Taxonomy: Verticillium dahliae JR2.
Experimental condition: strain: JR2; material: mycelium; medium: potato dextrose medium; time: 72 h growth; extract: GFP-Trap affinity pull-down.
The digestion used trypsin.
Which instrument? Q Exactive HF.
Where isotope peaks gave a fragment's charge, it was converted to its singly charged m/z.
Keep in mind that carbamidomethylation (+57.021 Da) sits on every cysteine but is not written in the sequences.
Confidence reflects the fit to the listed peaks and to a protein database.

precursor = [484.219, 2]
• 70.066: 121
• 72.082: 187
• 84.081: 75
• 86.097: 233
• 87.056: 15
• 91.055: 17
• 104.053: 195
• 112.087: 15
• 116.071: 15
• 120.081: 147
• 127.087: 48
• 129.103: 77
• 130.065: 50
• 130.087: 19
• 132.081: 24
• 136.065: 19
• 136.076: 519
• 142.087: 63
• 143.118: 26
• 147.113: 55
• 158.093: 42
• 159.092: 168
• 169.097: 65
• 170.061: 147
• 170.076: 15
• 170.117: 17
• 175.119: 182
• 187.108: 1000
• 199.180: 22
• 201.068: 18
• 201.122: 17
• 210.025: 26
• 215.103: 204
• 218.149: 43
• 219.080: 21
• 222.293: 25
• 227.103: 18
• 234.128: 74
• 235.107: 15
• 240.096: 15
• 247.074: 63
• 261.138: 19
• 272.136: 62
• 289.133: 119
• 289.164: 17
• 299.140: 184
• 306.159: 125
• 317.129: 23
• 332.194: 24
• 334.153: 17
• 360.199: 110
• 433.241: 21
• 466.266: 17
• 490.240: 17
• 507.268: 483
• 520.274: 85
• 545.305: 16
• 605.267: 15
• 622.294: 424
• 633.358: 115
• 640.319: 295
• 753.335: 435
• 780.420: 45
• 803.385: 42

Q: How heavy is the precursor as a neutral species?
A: Subtract 1.00728 from the m/z and multiply the result by 2: 966.423 Da.

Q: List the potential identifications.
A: DVMDFANR
Assignment confidence: 0.99
Alternatives: none

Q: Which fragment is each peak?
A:
mz,ion
72.08,imm. V
87.06,imm. N
104.05,imm. M
112.09,imm. R-17
120.08,imm. F
158.09,y1-17
175.12,y1
187.11,a2
215.10,b2
219.08,int(MD-28)
247.07,int(MD)
272.14,y2-17
289.16,y2
360.20,y3
490.24,y4-17
507.27,y4
605.27,y5-17
622.29,y5
753.34,y6

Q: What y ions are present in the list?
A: y1, y2, y3, y4, y5 and y6.

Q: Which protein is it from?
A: mitochondrial processing peptidase (BJF96_g809, A0A2J8CFV5), residues 434 to 441.

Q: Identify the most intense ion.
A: Identity of m/z 187.108: a2 - the first 2 residues (DV), charge 1+, minus CO.